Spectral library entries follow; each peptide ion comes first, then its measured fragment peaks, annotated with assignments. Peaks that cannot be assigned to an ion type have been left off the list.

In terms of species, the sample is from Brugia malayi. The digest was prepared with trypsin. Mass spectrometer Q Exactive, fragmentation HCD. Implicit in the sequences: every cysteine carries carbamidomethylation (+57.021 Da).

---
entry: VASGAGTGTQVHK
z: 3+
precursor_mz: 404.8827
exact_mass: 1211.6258
peaks:
  101.071: 21  # immonium Q
  110.071: 77  # immonium H
  117.065: 17  # internal SG-CO
  129.066: 25  # internal GA
  129.102: 28  # y1-H2O
  130.086: 35  # y1-NH3
  131.081: 39  # internal AS-CO
  141.065: 21  # internal AS-H2O
  143.117: 100  # a2
  145.060: 51  # internal SG
  147.112: 41  # y1
  159.076: 52  # internal AS
  171.112: 58  # b2
  198.087: 37  # internal ASG-H2O
  216.097: 32  # internal ASG
  266.160: 18  # y2-H2O
  269.123: 7  # internal GTQ-H2O
  284.171: 64  # y2
  287.133: 21  # internal GTQ
  329.179: 5  # internal TQV
  335.186: 7  # y6++
  383.239: 11  # y3
  414.221: 29  # y8++
  425.214: 5  # b6-H2O
  449.738: 19  # y9++
  478.250: 21  # y10++
  512.760: 26  # y11-H2O++
  521.766: 77  # y11++
  548.278: 30  # y12-H2O++
  557.284: 36  # y12++
  651.353: 8  # y6-H2O
  669.364: 28  # y6
  770.412: 18  # y7
  809.422: 10  # y8-H2O
  827.431: 27  # y8
  898.469: 5  # y9
Reliability: very strong, 99%

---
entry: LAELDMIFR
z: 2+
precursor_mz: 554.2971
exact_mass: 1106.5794
peaks:
  102.055: 18  # immonium E
  104.053: 14  # immonium M
  120.080: 29  # immonium F
  157.133: 81  # a2
  158.091: 8  # y1-NH3
  173.091: 6  # internal AE-CO
  175.118: 32  # y1
  185.127: 100  # b2
  201.086: 15  # internal AE
  229.117: 4  # internal LD
  247.074: 6  # internal DM
  305.159: 20  # y2-NH3
  314.169: 36  # b3
  322.186: 26  # y2
  340.148: 8  # internal ELD-H2O
  358.159: 8  # internal ELD
  418.243: 4  # y3-NH3
  435.269: 19  # y3
  566.309: 53  # y4
  681.334: 61  # y5
  794.419: 39  # y6
  923.461: 79  # y7
  994.495: 42  # y8
Reliability: very strong, 99%

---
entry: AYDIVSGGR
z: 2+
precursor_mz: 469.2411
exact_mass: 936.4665
peaks:
  112.087: 5  # immonium R-NH3
  115.050: 1  # internal GG
  136.075: 100  # immonium Y
  145.060: 3  # internal SG
  157.108: 1  # y1-H2O
  158.092: 15  # y1-NH3
  159.112: 2  # internal VS-CO
  169.097: 2  # internal VS-H2O
  175.118: 12  # y1
  185.164: 3  # internal IV-CO
  187.107: 3  # internal VS
  201.123: 20  # internal DI-CO
  202.082: 2  # internal SGG
  207.112: 65  # a2
  213.159: 2  # internal IV
  215.113: 6  # y2-NH3
  229.118: 8  # internal DI
  232.140: 2  # y2
  235.107: 18  # b2
  251.102: 2  # internal YD-CO
  272.135: 7  # y3-NH3
  279.097: 13  # internal YD
  289.161: 7  # y3
  328.186: 2  # internal DIV
  350.133: 28  # b3
  358.182: 1  # y4-H2O
  359.166: 9  # y4-NH3
  376.193: 28  # y4
  435.222: 4  # a4
  457.250: 1  # y5-H2O
  458.235: 3  # y5-NH3
  463.216: 2  # b4
  475.261: 41  # y5
  588.344: 22  # y6
  685.361: 1  # y7-H2O
  703.371: 49  # y7
  866.436: 1  # y8
Reliability: very strong, 99%